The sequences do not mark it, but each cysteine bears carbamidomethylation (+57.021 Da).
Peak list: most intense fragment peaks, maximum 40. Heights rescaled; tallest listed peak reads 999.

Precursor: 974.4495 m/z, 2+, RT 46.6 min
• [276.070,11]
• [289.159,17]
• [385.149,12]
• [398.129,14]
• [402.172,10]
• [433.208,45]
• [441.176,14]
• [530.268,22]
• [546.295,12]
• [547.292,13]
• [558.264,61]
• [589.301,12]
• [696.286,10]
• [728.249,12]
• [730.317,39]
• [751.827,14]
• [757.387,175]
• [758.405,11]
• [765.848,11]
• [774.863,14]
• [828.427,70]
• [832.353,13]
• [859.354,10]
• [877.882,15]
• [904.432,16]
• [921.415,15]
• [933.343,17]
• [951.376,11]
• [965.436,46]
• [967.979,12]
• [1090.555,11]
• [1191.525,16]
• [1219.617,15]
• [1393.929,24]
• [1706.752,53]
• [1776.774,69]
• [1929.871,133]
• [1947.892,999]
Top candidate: GLACGVGDEGGFAPNLGSNR, 90%
Precursor error: -3.1 ppm
Explained intensity: 76%
Backbone bonds with an ion: 10 of 19
Observed mass: 1946.884 Da
Peaks accounted for: 289.159: y(2) +NR; 433.208: y(4) +GS; 546.295: y(5) +L; 757.387: y(7) +PN; 828.427: y(8) +A; 1706.752: y(17); 402.172: b(4); 558.264: b(6) +GV; 730.317: b(8) +GD; 859.354: b(9) +E; 1191.525: b(13); 530.268: a(6); 965.436: prec-H2O++; 1947.892: prec

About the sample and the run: Protease used: trypsin.